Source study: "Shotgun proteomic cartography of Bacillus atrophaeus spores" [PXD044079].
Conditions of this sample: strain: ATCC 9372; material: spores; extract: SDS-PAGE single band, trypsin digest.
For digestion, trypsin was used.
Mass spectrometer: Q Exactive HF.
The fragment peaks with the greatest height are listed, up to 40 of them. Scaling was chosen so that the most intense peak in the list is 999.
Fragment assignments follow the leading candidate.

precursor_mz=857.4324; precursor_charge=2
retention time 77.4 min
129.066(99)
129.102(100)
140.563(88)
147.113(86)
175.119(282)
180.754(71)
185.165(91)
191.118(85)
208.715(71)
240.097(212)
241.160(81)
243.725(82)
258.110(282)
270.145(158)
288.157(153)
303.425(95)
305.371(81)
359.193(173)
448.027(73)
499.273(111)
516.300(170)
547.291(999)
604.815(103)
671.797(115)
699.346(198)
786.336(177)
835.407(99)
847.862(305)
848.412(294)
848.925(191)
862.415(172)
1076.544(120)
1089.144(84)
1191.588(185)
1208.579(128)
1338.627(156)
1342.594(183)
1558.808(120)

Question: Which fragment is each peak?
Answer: 175.119 [y1+] | 516.300 [y4+] | 547.291 [y9++] | 288.157 [b3+] | 359.193 [b4+] | 835.407 [b8+] | 499.273 [y4-NH3+] | 699.346 [y6-NH3+] | 862.415 [y7-NH3+] | 1076.544 [y9-NH3+] | 1191.588 [y10-NH3+] | 1338.627 [y11-NH3+] | 270.145 [b3-H2O+] | 848.925 [p-NH3++] | 240.097 [AEG-H2O internal] | 258.110 [AEG internal]

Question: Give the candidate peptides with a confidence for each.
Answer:
1) SSLAFDTIYAEGQRR 99%